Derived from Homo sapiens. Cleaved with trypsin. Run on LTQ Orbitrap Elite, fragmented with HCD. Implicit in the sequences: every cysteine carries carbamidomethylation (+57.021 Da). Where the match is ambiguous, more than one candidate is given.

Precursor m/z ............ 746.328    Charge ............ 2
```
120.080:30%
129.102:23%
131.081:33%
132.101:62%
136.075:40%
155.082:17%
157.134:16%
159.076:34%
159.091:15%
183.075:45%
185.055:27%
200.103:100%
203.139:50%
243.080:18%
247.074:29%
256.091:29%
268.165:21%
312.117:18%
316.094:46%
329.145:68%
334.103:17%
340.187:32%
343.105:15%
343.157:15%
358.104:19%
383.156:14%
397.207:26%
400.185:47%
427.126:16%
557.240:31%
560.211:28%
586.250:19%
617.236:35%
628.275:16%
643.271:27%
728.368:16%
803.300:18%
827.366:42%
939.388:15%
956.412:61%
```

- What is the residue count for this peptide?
  14 residues.

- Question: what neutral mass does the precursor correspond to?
  1490.641 Da, where the mass equals 2 times (m/z − 1.00728).

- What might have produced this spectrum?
  AQEACGPLEMDSAL
P(correct): 99%
Runners-up: n/a

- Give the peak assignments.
  m/z 132.101: y(1) +L
m/z 203.139: y(2) +A
m/z 200.103: b(2) +AQ
m/z 329.145: b(3) +E
m/z 400.185: b(4) +A
m/z 560.211: b(5) +C
m/z 617.236: b(6) +G
m/z 827.366: b(8) +PL
m/z 956.412: b(9) +E
m/z 183.075: b(2)-17
m/z 312.117: b(3)-17
m/z 383.156: b(4)-17
m/z 939.388: b(9)-17
m/z 131.081: internal SA-28
m/z 155.082: internal GP
m/z 159.076: internal SA
m/z 247.074: internal MD
m/z 268.165: internal GPL
m/z 316.094: internal MDS-18
m/z 334.103: internal MDS
m/z 340.187: internal PLE
m/z 397.207: internal GPLE
m/z 586.250: internal PLEMD